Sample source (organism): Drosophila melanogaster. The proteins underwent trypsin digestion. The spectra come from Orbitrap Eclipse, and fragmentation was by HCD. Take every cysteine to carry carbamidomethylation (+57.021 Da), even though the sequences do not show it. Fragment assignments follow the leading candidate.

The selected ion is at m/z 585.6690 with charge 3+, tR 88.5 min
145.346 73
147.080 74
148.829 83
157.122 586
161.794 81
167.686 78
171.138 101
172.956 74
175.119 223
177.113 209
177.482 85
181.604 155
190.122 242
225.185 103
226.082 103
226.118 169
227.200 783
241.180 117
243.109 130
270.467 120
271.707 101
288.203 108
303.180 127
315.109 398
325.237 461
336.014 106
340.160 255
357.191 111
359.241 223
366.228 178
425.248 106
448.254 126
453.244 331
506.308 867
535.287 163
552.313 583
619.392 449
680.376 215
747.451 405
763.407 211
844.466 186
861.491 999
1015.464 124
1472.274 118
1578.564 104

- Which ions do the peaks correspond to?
  175.119 y1, 226.118 b2, 243.109 int QN, 288.203 y2, 340.160 b3, 359.241 y3, 425.248 a4, 453.244 b4, 506.308 y4, 535.287 b5-NH3, 552.313 b5, 619.392 y5, 680.376 b6, 747.451 y6, 763.407 b7-H2O, 844.466 y7-NH3, 861.491 y7

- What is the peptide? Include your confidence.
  {"PQNLVQTLNQLFALR": "firm"}